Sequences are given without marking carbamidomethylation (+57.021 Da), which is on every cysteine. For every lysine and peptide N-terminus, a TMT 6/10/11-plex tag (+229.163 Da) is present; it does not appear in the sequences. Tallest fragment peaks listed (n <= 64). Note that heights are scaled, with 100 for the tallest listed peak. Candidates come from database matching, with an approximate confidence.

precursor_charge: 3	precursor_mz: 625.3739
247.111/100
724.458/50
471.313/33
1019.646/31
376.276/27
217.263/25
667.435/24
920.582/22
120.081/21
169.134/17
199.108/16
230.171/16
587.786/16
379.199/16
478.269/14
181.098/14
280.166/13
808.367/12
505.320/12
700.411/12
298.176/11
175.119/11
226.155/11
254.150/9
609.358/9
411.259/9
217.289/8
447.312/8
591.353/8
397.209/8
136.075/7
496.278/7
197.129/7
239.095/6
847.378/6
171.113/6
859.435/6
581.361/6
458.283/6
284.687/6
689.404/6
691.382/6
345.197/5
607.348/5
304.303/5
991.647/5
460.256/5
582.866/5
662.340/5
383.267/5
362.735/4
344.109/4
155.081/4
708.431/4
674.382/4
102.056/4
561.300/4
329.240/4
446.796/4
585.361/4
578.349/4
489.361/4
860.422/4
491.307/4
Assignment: VAAPVGPVVPTPTVLPM (prob. 90%)
Elemental formula: C85[13C]4H149N18[15N]O22S; Monoisotopic mass: 1873.0950 Da; Error: +2.6 ppm; Intensity explained: 48%; Bond coverage: 7 of 16; Protein: Splicing factor 3b, subunit 2 (Predicted), isoform CRA_a (Sf3b2, A6HZ38); Precursor neutral mass: 1873.100 Da; Cleavage: one end was not made by the enzyme
Peak identities: 247.111 [y2]; 724.458 [b6]; 471.313 [b3]; 1019.646 [b9]; 667.435 [b5]; 920.582 [b8]; 230.171 [whole tag]; 280.166 [internal VPT-H2O]; 298.176 [internal VPT]; 254.150 [internal PVG]; 609.358 [internal PTPTVL]; 411.259 [internal PTVL]; 591.353 [internal PVVPTP]; 397.209 [internal PTPT]; 496.278 [internal PTPTV]; 991.647 [a9]; 329.240 [b1]

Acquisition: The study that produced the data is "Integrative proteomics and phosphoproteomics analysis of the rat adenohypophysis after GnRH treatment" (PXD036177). Sampled organism(s): Rattus norvegicus. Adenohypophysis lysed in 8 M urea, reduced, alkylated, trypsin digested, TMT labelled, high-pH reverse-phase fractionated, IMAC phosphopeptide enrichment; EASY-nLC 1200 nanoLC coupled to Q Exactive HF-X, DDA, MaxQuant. Proteolysis: trypsin. These are HCD spectra.